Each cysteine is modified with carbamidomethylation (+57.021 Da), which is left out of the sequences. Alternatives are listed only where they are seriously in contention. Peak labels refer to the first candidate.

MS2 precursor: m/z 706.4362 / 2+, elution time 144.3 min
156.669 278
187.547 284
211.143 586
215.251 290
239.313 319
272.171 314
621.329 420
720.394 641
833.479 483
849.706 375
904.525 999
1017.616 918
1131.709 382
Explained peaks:
y(2) +PR: 272.171
y(5) +YSV: 621.329
y(6) +V: 720.394
y(7) +L: 833.479
y(8) +A: 904.525
y(9) +I: 1017.616
int(PL): 211.143
Matches:
  LAPLIALVYSVPR 0.99
Mods: none; Monoisotopic mass: 1410.8599 Da; Error: -1.4 ppm; Backbone bonds with an ion: 6 of 12; Peptide ends: one end was not made by the enzyme; Order not fixed by the main ion series: L1-L4, Y9-V11, P12-R13

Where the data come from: The material is from Homo sapiens. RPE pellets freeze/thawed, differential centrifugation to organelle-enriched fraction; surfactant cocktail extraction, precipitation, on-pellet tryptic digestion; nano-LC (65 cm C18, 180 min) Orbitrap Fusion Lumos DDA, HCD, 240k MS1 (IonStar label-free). Experimental condition: material: retinal pigment epithelium, organelle-enriched fraction; clinical group: early AMD (Minnesota Grading System stage 2). Proteolysis was carried out with trypsin. Data were collected on Orbitrap Fusion Lumos.